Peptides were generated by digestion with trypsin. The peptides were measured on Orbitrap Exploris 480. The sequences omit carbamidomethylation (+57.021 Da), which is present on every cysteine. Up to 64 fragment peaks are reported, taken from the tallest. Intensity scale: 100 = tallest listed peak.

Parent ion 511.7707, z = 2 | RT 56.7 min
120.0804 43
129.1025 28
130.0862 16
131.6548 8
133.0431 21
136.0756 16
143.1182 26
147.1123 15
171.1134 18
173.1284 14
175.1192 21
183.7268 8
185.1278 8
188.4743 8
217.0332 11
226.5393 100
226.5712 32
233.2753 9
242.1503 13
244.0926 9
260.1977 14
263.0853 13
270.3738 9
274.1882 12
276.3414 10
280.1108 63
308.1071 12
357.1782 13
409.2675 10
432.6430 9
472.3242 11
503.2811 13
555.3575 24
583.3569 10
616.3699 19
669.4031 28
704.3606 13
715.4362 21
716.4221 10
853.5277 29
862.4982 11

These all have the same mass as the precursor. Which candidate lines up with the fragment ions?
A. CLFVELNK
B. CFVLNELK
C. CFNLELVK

The answer is B. Per candidate, the matched b and y ions number 3 for A, 7 for B and 4 for C.

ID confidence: 99%
Peak annotations: 147.11 = y1; 260.20 = y2; 503.28 = y4; 616.37 = y5; 715.44 = y6; 862.50 = y7; 308.11 = b2; 129.10 = y1-H2O; 130.09 = y1-NH3; 133.04 = a1; 280.11 = a2; 357.18 = LNE internal; 120.08 = immonium F